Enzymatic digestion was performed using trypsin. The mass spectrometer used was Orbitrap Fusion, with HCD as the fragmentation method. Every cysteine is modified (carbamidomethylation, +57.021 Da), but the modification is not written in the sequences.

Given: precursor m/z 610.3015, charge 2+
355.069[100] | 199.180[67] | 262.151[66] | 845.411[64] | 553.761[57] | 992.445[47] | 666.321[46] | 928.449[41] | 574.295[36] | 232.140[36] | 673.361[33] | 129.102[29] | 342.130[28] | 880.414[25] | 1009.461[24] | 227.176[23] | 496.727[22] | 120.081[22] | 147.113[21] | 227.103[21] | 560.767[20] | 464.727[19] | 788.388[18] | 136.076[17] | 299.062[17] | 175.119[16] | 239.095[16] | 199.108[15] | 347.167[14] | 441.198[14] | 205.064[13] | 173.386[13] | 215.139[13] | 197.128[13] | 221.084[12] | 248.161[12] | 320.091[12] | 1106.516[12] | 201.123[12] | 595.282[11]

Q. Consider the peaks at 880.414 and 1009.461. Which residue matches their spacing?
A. Measured gap 129.047 versus residue mass 129.043: a match to glutamate (E).

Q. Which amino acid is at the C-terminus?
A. The residue is arginine (R).

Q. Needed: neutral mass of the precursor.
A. 1218.588 Da, i.e. (m/z − 1.00728) × 2.

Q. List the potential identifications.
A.
  IPEDVAFADSR (confident, 99%)

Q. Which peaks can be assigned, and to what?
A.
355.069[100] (unknown) | 199.180[67] (unknown) | 262.151[66] (y2) | 845.411[64] (unknown) | 553.761[57] (y10++) | 992.445[47] (y9-NH3) | 666.321[46] (y6) | 928.449[41] (unknown) | 574.295[36] (unknown) | 232.140[36] (unknown) | 673.361[33] (unknown) | 129.102[29] (unknown) | 342.130[28] (int PED) | 880.414[25] (y8) | 1009.461[24] (y9) | 227.176[23] (unknown) | 496.727[22] (y9-NH3++) | 120.081[22] (imm. F) | 147.113[21] (unknown) | 227.103[21] (unknown) | 560.767[20] (unknown) | 464.727[19] (unknown) | 788.388[18] (unknown) | 136.076[17] (unknown) | 299.062[17] (unknown) | 175.119[16] (y1) | 239.095[16] (unknown) | 199.108[15] (unknown) | 347.167[14] (unknown) | 441.198[14] (int PEDV) | 205.064[13] (unknown) | 173.386[13] (unknown) | 215.139[13] (unknown) | 197.128[13] (unknown) | 221.084[12] (unknown) | 248.161[12] (unknown) | 320.091[12] (unknown) | 1106.516[12] (y10) | 201.123[12] (unknown) | 595.282[11] (y5)

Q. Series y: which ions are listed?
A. y1, y2, y5, y6, y8, y9 and y10.

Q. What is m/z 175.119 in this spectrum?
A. m/z 175.119 corresponds to y1, i.e. the last residue (R), charge 1+.

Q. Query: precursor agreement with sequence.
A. The expected m/z is 610.3013, making the error +0.3 ppm.